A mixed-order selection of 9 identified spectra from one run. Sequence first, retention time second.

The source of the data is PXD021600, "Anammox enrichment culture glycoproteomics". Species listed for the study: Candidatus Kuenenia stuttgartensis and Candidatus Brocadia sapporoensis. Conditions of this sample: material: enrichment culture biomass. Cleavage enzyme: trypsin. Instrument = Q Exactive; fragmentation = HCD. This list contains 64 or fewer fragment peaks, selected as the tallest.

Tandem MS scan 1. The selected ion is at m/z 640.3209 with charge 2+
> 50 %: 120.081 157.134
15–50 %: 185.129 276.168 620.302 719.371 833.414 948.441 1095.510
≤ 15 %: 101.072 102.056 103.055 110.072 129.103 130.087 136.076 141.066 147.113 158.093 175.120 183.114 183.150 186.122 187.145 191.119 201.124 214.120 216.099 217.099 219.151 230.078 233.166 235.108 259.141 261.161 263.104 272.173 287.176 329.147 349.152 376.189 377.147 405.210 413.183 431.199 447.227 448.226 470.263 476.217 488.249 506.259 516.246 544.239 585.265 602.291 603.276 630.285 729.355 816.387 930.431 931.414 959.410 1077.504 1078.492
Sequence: AIFDNVNTETR
Confidence: confident, 99%
Marked peaks: 102.056 -> imm E, 120.081 -> imm F, 157.134 -> a2, 158.093 -> y1-17, 175.120 -> y1, 185.129 -> b2, 186.122 -> int(NV-28), 214.120 -> int(NV), 216.099 -> int(NT), 230.078 -> int(DN), 233.166 -> int(IF-28), 235.108 -> int(FD-28), 259.141 -> y2-17, 261.161 -> int(IF), 263.104 -> int(FD), 276.168 -> y2, 329.147 -> int(DNV), 376.189 -> int(IFD), 377.147 -> int(FDN), 405.210 -> y3, 447.227 -> b4, 476.217 -> int(FDNV), 488.249 -> y4-18, 506.259 -> y4, 544.239 -> b5-17, 602.291 -> y5-18, 603.276 -> y5-17, 620.302 -> y5, 719.371 -> y6, 816.387 -> y7-17, 833.414 -> y7, 930.431 -> y8-18, 931.414 -> y8-17, 948.441 -> y8, 1077.504 -> y9-18, 1078.492 -> y9-17, 1095.510 -> y9
Recorded at 47.5 min

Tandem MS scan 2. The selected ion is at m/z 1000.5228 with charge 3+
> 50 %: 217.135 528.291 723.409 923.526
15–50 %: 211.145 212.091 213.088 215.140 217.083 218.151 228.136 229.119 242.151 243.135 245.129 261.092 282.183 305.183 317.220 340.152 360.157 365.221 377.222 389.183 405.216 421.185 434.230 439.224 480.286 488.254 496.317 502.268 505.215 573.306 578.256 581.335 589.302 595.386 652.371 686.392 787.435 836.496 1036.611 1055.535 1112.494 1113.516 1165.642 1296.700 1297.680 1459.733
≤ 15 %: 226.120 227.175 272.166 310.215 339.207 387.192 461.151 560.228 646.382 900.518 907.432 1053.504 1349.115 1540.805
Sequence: AIGYPAITLVSEEDPFMEISLAATYVAK
Confidence: confident, 99%
Marked peaks: 218.151 -> y2, 242.151 -> b3, 282.183 -> int(PAI), 317.220 -> y3, 360.157 -> int(DPF), 377.222 -> a4, 389.183 -> int(GYPA), 405.216 -> b4, 461.151 -> int(SEED), 480.286 -> y4, 496.317 -> int(PAITL), 502.268 -> b5, 505.215 -> int(PFME), 573.306 -> b6, 581.335 -> y5, 595.386 -> int(PAITLV), 652.371 -> y6, 686.392 -> b7, 723.409 -> y7, 787.435 -> b8, 836.496 -> y8, 900.518 -> b9, 923.526 -> y9, 1036.611 -> y10, 1165.642 -> y11, 1296.700 -> y12, 1459.733 -> b14, 1540.805 -> y14
Recorded at 107.7 min

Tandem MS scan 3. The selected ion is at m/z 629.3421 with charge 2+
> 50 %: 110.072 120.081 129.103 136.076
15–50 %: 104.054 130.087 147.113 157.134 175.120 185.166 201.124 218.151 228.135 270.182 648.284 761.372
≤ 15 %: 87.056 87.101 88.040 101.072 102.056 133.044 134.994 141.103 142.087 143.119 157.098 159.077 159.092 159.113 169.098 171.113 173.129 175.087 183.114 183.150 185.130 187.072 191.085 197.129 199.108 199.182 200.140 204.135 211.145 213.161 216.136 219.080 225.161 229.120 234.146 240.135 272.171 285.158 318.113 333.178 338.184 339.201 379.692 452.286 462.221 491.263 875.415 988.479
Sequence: VGLLNIGEEDAK
Confidence: confident, 99%
Marked peaks: 87.056 -> imm N, 88.040 -> imm D, 102.056 -> imm E, 129.103 -> a2, 130.087 -> y1-17, 147.113 -> y1, 157.098 -> b2, 200.140 -> y2-18, 201.124 -> y2-17, 218.151 -> y2, 270.182 -> b3, 285.158 -> int(NIG), 333.178 -> y3, 462.221 -> y4, 648.284 -> y6, 761.372 -> y7, 875.415 -> y8
Recorded at 60.4 min

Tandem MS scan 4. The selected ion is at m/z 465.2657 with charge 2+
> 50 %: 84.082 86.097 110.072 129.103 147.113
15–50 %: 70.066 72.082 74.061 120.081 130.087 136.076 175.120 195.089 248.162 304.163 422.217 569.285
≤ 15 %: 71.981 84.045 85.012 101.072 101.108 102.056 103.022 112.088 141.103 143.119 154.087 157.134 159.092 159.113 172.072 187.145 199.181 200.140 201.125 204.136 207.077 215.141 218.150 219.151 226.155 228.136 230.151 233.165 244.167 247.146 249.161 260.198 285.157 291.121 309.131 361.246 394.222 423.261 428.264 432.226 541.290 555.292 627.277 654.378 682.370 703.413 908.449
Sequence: HGNIFLTK
Confidence: confident, 99%
Marked peaks: 74.061 -> imm T, 84.082 -> imm K-17, 86.097 -> imm L/I, 101.108 -> imm K, 110.072 -> imm H, 120.081 -> imm F, 129.103 -> y1-18, 130.087 -> y1-17, 147.113 -> y1, 172.072 -> int(GN), 187.145 -> int(LT-28), 195.089 -> b2, 200.140 -> int(NI-28), 215.141 -> int(LT), 228.136 -> int(NI), 230.151 -> y2-18, 248.162 -> y2, 285.157 -> int(GNI), 291.121 -> b3-18, 309.131 -> b3, 361.246 -> y3, 394.222 -> a4, 422.217 -> b4, 432.226 -> int(GNIF), 541.290 -> a5, 569.285 -> b5, 654.378 -> a6, 682.370 -> b6
Recorded at 21.9 min

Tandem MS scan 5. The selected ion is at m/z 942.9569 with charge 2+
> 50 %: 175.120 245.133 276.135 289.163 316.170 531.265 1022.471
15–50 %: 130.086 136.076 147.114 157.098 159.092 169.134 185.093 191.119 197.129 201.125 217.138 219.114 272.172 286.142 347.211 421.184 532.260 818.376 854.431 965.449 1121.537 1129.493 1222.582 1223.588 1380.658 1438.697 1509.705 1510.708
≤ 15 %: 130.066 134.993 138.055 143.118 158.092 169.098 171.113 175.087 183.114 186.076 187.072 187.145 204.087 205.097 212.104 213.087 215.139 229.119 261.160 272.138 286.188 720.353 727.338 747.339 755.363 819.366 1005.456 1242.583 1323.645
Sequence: LMAMPVIC[Carbamidomethyl]DVGHEAWR
Confidence: confident, 98%
Marked peaks: 158.092 -> y1-17, 159.092 -> imm W, 175.120 -> y1, 217.138 -> a2, 245.133 -> b2, 316.170 -> b3, 727.338 -> b13(2+), 755.363 -> y6, 854.431 -> y7, 1129.493 -> y9, 1242.583 -> y10, 1323.645 -> y11-18, 1438.697 -> y12
Probable second peptide in the scan: AFGVEGTTVGFATDGANNR (2+, m/z 942.45): 219.114 -> b2, 276.135 -> b3, 289.163 -> y2, 531.265 -> y5, 747.339 -> y7, 818.376 -> y8, 965.449 -> y9, 1022.471 -> y10, 1121.537 -> y11, 1222.582 -> y12, 1380.658 -> y14, 1509.705 -> y15
Recorded at 84.0 min

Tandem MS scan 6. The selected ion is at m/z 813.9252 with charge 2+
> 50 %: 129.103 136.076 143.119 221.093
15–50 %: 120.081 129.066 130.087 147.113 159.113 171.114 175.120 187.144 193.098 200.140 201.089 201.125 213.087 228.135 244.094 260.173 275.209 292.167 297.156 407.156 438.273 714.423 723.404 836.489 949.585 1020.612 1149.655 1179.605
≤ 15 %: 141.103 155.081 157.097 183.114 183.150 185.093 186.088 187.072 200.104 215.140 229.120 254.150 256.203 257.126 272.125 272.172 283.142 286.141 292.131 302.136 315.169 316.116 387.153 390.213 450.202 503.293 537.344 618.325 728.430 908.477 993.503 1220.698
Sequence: YGADAEALLGEVYKK
Confidence: confident, 99%
Marked peaks: 129.103 -> y1-18, 130.087 -> y1-17, 136.076 -> imm Y, 147.113 -> y1, 193.098 -> a2, 221.093 -> b2, 244.094 -> int(GAD), 272.125 -> int(AEA), 275.209 -> y2, 286.141 -> int(GEV), 292.131 -> b3, 316.116 -> int(DAE), 387.153 -> int(ADAE), 407.156 -> b4, 438.273 -> y3, 537.344 -> y4, 723.404 -> y6, 836.489 -> y7, 949.585 -> y8, 1020.612 -> y9, 1149.655 -> y10, 1220.698 -> y11
Recorded at 75.5 min

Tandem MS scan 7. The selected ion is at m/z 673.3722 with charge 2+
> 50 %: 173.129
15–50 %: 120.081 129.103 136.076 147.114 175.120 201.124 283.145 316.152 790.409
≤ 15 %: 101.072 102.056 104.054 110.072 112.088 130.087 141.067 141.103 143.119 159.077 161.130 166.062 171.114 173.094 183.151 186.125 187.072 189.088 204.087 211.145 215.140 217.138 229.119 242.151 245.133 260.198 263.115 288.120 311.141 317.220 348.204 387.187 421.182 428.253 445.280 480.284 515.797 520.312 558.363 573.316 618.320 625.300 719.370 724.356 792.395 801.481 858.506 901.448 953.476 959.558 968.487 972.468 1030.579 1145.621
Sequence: SIDATGKDLQGLK
Confidence: confident, 99%
Marked peaks: 101.072 -> imm Q, 129.103 -> y1-18, 130.087 -> y1-17, 141.067 -> int(TG-18), 143.119 -> int(GL-28), 147.114 -> y1, 159.077 -> int(TG), 171.114 -> int(GL), 173.094 -> int(AT), 173.129 -> a2, 186.125 -> int(GK), 187.072 -> int(DA), 201.124 -> b2, 229.119 -> int(ID), 242.151 -> int(LQ), 260.198 -> y2, 288.120 -> int(DAT), 316.152 -> b3, 317.220 -> y3, 387.187 -> b4, 428.253 -> y4-17, 445.280 -> y4, 480.284 -> y9(2+), 515.797 -> y10(2+), 558.363 -> y5, 573.316 -> y11(2+), 801.481 -> y7, 858.506 -> y8, 959.558 -> y9, 1145.621 -> y11
Recorded at 38.3 min

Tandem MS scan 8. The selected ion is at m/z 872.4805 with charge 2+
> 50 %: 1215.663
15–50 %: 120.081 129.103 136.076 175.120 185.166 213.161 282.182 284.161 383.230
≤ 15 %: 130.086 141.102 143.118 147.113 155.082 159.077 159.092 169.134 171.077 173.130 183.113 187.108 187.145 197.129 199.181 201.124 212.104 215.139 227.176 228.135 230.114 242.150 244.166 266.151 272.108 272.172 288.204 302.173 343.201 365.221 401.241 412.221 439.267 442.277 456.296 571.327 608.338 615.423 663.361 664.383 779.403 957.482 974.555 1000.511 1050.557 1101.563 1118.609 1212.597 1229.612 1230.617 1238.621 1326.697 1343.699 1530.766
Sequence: VSLTQPGSTEELTILR
Confidence: confident, 99%
Marked peaks: 175.120 -> y1, 187.108 -> b2, 282.182 -> b3-18, 284.161 -> int(SLT-18), 288.204 -> y2, 302.173 -> int(SLT), 343.201 -> int(LTQ), 383.230 -> b4-18, 401.241 -> b4, 608.338 -> y11(2+), 615.423 -> y5, 663.361 -> y12-18(2+), 974.555 -> y8, 1118.609 -> y10, 1215.663 -> y11, 1326.697 -> y12-17
Recorded at 78.9 min

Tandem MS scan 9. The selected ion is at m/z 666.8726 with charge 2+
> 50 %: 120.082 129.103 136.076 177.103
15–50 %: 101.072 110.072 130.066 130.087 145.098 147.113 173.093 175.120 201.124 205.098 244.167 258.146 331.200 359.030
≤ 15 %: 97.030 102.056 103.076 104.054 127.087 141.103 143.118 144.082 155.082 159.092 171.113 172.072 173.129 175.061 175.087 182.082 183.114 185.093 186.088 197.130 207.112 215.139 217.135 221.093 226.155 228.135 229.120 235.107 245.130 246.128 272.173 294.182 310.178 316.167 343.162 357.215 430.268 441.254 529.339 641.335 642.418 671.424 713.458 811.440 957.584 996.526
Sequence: GFNGPFALVVSPK
Confidence: confident, 99%
Marked peaks: 120.082 -> imm F, 129.103 -> y1-18, 130.087 -> y1-17, 147.113 -> y1, 177.103 -> a2, 205.098 -> b2, 226.155 -> y2-18, 244.167 -> y2, 316.167 -> int(PFA), 331.200 -> y3, 430.268 -> y4, 529.339 -> y5, 642.418 -> y6, 713.458 -> y7, 957.584 -> y9
Recorded at 82.8 min